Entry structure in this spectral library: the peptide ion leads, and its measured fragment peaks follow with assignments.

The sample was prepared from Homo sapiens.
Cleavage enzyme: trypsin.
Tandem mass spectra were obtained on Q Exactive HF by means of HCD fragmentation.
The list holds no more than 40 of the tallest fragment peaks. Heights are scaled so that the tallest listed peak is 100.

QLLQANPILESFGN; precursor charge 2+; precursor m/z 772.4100
110.071 17
120.081 100 imm(F)
133.061 39 y(1)
147.101 15
173.056 41 y(2)-NH3
175.144 34
183.149 16
190.082 61 y(2)
197.128 14
199.180 34 LL-CO internal
207.113 27 SF-CO internal
214.155 13 a(2)
227.175 15 LL internal
235.107 20 SF internal
242.149 28 b(2)
243.131 15 LE internal
288.228 22
292.129 16 SFG internal
312.155 22
337.149 27 y(3)
345.105 11
355.233 18 b(3)
383.216 28
401.312 17
424.180 14 y(4)
425.761 20
439.758 22
453.270 14 PILE internal
465.280 17 b(4)-H2O
466.272 13
496.298 13
532.352 32
645.436 20
651.351 17 b(6)-NH3
668.372 35 b(6)
669.367 10
874.507 14
878.504 22 b(8)
989.536 27
990.534 34
Confidence: secure, 99%